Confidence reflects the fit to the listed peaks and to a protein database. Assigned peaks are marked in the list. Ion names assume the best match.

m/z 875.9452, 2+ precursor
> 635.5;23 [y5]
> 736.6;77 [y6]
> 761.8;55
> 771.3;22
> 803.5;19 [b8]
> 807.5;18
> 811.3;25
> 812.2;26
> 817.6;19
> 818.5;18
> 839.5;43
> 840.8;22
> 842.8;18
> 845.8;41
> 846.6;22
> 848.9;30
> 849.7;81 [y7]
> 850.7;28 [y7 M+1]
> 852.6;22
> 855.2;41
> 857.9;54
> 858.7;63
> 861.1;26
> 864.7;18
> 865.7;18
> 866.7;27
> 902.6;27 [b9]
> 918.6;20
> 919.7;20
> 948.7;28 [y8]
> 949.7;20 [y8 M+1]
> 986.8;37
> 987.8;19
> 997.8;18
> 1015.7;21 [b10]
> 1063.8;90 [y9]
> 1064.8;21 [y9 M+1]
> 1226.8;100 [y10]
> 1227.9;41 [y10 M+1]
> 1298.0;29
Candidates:
- IDGPAAYDVLTNFAQR (99%)
PTMs: none | Calculated monoisotopic mass: 1749.8686 Da | Error: +4.1 ppm | Residues whose order the peaks leave open: I1-A6, N12-R16

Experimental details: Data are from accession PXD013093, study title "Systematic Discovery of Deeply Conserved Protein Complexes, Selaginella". The sample comes from Selaginella moellendorffii. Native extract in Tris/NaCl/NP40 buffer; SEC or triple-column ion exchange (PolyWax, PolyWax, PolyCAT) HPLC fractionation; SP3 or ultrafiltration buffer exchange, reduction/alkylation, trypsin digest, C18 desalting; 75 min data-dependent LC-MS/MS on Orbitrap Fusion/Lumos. Proteolytic enzyme: trypsin. Instrument used: Orbitrap Fusion Lumos. Fragment m/z values are accurate only to about 0.5.